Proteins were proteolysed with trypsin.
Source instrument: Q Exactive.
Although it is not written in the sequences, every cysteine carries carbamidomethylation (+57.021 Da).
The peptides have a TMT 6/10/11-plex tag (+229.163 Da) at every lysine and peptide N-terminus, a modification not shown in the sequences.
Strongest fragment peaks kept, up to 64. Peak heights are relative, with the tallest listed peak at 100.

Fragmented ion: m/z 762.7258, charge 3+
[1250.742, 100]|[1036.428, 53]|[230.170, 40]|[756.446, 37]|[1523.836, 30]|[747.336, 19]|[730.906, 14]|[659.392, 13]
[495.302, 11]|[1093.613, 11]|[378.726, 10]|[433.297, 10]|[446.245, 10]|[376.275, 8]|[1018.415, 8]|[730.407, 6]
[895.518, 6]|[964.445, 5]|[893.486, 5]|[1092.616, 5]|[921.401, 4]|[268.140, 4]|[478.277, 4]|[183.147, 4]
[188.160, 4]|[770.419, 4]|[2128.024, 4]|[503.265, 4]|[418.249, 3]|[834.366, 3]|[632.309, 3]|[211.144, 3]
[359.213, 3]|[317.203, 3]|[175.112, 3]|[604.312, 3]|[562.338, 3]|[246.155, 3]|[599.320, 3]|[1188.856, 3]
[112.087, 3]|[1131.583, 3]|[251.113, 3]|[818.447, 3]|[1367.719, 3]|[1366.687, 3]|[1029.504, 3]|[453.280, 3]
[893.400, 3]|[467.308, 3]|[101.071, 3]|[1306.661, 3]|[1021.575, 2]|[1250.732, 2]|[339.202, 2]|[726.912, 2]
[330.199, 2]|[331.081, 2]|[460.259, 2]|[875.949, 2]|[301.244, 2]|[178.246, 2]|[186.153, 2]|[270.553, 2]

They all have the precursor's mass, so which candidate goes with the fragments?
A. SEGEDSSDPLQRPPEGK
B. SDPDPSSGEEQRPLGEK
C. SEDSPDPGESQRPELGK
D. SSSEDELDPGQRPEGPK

The answer is A.

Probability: 0.99
Marked peaks: 376.275 [y1] | 433.297 [y2] | 562.338 [y3] | 659.392 [y4] | 330.199 [y4 2+] | 756.446 [y5] | 378.726 [y5 2+] | 1250.742 [y9] | 770.419 [y12 2+] | 317.203 [b1] | 446.245 [b2] | 503.265 [b3] | 632.309 [b4] | 747.336 [b5] | 834.366 [b6] | 921.401 [b7] | 1036.428 [b8] | 895.518 [y6-NH3] | 1018.415 [b8-H2O] | 418.249 [a2] | 604.312 [a4] | 893.400 [a7] | 183.147 [int PL-CO] | 211.144 [int PL] | 339.202 [int PLQ] | 495.302 [int PLQR] | 101.071 [imm(Q)] | 112.087 [imm(R-NH3)] | 230.170 [whole tag]